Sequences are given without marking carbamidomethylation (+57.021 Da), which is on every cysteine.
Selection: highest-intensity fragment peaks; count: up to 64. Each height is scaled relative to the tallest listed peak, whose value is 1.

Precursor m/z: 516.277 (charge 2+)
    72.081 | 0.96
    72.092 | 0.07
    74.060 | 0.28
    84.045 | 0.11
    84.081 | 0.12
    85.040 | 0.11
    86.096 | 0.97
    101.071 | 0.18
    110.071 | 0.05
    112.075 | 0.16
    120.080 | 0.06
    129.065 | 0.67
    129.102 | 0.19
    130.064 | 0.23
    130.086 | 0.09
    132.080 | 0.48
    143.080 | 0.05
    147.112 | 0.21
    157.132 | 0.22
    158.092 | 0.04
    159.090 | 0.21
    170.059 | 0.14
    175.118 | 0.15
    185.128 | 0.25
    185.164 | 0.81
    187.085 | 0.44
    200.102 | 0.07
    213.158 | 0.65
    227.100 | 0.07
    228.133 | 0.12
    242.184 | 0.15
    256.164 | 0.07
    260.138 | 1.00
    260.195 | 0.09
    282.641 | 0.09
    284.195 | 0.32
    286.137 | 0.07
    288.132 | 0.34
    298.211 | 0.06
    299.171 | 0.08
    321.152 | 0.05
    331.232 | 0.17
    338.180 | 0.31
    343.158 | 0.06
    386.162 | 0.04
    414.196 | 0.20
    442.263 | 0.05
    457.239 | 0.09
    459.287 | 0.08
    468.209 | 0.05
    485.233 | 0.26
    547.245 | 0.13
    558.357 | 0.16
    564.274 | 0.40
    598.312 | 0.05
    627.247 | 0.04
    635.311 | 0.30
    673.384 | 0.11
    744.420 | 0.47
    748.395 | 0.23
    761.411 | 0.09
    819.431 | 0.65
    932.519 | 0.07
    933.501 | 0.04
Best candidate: TWADVQAIK
Match probability: 99%
Explained intensity: 44%
Cleavages seen: 7 of 8
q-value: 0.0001
Species: Nitrospira moscoviensis
Measured neutral mass: 1030.539 Da
Residues the ladder does not order: T1-W2
Peak annotations:
147.112,y1
260.195,y2
331.232,y3
459.287,y4
558.357,y5
673.384,y6
744.420,y7
288.132,b2
129.102,y1-H2O
130.086,y1-NH3
242.184,y2-H2O
442.263,y4-NH3
457.239,y8-NH3++
74.060,a1
260.138,a2
286.137,ADV internal
299.171,VQA internal
343.158,DVQ internal
414.196,ADVQ internal
72.081,imm. V
84.045,imm. Q-NH3
84.081,imm. K-NH3
86.096,imm. L/I
101.071,imm. Q
159.090,imm. W

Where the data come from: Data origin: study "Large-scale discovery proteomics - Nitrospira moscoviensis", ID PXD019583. Taxonomy: Nitrospira moscoviensis. Peptides were generated by digestion with trypsin. Acquisition was done on Q Exactive.